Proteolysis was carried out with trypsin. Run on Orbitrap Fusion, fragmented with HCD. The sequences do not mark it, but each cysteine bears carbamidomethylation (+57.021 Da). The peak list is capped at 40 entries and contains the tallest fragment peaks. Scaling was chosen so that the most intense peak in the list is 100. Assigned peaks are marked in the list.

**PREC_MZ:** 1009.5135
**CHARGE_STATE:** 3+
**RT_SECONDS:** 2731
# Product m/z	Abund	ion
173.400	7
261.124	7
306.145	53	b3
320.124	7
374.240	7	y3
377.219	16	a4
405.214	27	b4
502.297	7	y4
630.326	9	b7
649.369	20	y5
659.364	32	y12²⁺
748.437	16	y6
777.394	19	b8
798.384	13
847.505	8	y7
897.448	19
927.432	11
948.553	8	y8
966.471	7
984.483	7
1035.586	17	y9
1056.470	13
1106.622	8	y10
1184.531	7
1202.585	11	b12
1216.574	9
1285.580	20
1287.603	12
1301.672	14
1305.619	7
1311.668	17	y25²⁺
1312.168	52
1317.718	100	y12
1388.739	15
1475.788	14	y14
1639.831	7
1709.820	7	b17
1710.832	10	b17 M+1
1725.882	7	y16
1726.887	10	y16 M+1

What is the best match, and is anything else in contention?
#1 AAYVPGAFPDNVVSYSAPNASTVVFQLNK (confidence 0.99)

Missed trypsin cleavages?
Zero missed sites.

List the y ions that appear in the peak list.
y3, y4, y5, y6, y7, y8, y9, y10, y12, y14, y16 and y25.

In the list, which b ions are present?
b3, b4, b7, b8, b12 and b17.

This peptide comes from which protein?
Periplasmic oligopeptide-binding protein (oppA, A0A0D8FXN5), residues 162 to 190.